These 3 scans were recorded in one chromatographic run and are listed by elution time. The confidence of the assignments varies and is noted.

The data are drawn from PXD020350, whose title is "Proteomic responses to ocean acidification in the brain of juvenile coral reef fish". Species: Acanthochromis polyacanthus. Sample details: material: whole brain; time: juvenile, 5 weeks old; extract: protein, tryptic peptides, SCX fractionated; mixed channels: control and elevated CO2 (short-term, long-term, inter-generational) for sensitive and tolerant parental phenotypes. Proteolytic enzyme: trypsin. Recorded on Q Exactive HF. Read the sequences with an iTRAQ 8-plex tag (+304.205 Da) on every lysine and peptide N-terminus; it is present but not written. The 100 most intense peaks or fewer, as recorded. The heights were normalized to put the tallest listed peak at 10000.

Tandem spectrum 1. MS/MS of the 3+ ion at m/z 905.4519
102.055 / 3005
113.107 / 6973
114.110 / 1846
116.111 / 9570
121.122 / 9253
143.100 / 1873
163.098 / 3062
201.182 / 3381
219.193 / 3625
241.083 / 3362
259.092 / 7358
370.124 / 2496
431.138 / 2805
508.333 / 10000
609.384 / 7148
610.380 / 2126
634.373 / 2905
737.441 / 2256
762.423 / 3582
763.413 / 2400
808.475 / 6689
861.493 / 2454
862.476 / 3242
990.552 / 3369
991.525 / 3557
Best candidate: TQ(+0.98)VEVENGEEEEEVAQTGK
Assignment confidence: 0.45
Lower-ranked matches: TQVEVEN(+0.98)GEEEEEVAQTGK, 0.40
Protein match: Lamin B2 (A0A3Q1FU67)
What each peak is, assuming the first:
508.333 → y2
609.384 → y3
737.441 → y4
808.475 → y5
634.373 → b3
763.413 → b4
862.476 → b5
991.525 → b6
241.083 → int. EE-H2O
259.092 → int. EE
102.055 → E immonium
113.107 → reporter
114.110 → reporter
116.111 → reporter
121.122 → reporter

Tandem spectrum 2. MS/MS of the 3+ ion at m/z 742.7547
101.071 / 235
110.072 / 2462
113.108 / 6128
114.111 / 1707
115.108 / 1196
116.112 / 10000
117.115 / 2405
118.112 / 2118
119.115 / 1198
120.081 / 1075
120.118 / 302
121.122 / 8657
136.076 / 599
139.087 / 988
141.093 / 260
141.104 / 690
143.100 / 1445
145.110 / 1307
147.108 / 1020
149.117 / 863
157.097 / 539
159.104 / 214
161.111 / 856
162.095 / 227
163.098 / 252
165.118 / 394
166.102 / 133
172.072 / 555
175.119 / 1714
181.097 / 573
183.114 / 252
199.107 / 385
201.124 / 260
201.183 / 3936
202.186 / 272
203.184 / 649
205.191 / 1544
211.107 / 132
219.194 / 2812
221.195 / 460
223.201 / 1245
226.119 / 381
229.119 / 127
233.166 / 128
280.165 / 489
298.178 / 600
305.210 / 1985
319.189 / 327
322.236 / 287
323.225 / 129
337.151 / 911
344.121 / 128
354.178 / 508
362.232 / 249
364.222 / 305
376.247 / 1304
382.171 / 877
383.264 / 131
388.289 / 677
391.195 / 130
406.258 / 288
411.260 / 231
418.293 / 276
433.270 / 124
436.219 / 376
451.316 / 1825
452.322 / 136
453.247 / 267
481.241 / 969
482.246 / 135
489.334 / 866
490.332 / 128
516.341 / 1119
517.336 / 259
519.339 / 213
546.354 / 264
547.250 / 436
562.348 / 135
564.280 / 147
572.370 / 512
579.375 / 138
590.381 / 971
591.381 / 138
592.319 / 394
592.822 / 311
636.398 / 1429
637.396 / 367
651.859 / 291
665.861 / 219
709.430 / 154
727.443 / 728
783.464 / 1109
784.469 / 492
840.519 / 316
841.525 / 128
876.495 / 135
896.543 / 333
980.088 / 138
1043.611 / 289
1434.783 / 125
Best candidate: AITHLNN(+0.98)NFLFGQK
Assignment confidence: 0.50
Lower-ranked matches: AITHLN(+0.98)NNFLFGQK, 0.45; AITHLNNN(+0.98)FLFGQK, 0.05
What each peak is, assuming the first:
451.316 → y1
579.375 → y2
636.398 → y3
783.464 → y4
896.543 → y5
1043.611 → y6
376.247 → b1
489.334 → b2
590.381 → b3
727.443 → b4
364.222 → b4++
840.519 → b5
592.319 → b8++
665.861 → b9++
562.348 → y2-NH3
572.370 → b3-H2O
709.430 → b4-H2O
344.121 → int. NN(+0.98)N
101.071 → Q immonium
110.072 → H immonium
305.210 → whole tag
113.108 → reporter
114.111 → reporter
115.108 → reporter
116.112 → reporter
117.115 → reporter
118.112 → reporter
119.115 → reporter
120.118 → reporter
121.122 → reporter
452.322 → y1 M+1
591.381 → b3 M+1
592.822 → b8++ M+1
637.396 → y3 M+1
784.469 → y4 M+1
841.525 → b5 M+1

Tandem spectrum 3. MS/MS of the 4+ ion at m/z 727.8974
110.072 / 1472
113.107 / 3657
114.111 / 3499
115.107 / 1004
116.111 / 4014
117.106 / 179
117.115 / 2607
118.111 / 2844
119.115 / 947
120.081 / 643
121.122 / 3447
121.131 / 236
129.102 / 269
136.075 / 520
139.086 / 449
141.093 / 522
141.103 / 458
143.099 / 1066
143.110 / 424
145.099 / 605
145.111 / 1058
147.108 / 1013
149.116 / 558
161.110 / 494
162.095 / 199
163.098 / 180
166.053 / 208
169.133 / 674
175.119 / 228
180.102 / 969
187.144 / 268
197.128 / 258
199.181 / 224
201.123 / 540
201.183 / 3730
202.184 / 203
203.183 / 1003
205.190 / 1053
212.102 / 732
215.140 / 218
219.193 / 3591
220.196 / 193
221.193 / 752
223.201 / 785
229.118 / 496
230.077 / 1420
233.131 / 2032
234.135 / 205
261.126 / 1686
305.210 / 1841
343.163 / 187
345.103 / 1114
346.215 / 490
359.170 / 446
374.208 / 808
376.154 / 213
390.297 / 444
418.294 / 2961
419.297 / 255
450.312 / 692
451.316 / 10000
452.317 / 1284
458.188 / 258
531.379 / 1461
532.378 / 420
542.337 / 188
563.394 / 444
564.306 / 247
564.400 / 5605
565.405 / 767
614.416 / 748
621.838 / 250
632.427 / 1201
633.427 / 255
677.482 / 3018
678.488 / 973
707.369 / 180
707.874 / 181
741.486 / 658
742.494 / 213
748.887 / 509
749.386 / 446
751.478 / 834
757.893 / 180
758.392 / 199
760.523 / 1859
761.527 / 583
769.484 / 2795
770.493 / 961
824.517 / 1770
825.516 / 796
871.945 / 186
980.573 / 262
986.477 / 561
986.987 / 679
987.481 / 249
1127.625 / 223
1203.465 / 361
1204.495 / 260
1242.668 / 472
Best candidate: IITHPNFN(+0.98)GNTLDNDIM(+15.99)LIK
Assignment confidence: 0.95
Modifications: deamidation on N8 and oxidation on M17 | Elemental formula: C115[13C]14H210N32[15N]2O39S | Monoisotopic mass: 2907.5626 Da | Precursor mass error: -0.7 ppm | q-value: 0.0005 | Protein match: Trypsin (P00761)
What each peak is:
451.316 → y1
564.400 → y2
677.482 → y3
824.517 → y4
418.294 → b1
531.379 → b2
632.427 → b3
769.484 → b4
980.573 → b6
1242.668 → b8
621.838 → b8++
707.369 → b10++
757.893 → b11++
871.945 → b13++
986.477 → b15++
760.523 → y4-CH4SO
614.416 → b3-H2O
751.478 → b4-H2O
748.887 → b11-H2O++
390.297 → a1
741.486 → a4
187.144 → int. IT-CO
197.128 → int. IT-H2O
201.123 → int. LD-CO
212.102 → int. PN
215.140 → int. IT
229.118 → int. LD
230.077 → int. DN
233.131 → int. IM(+15.99)-CO
261.126 → int. IM(+15.99)
345.103 → int. DND
359.170 → int. PNF
374.208 → int. IM(+15.99)L
376.154 → int. DIM(+15.99)
458.188 → int. LDND
110.072 → H immonium
305.210 → whole tag
113.107 → reporter
114.111 → reporter
115.107 → reporter
116.111 → reporter
117.106 → reporter
117.115 → reporter
118.111 → reporter
119.115 → reporter
121.122 → reporter
234.135 → int. IM(+15.99)-CO M+1
419.297 → b1 M+1
452.317 → y1 M+1
532.378 → b2 M+1
565.405 → y2 M+1
633.427 → b3 M+1
678.488 → y3 M+1
707.874 → b10++ M+1
742.494 → a4 M+1
749.386 → b11-H2O++ M+1
758.392 → b11++ M+1
761.527 → y4-CH4SO M+1
770.493 → b4 M+1
825.516 → y4 M+1
986.987 → b15++ M+1
987.481 → b15++ M+2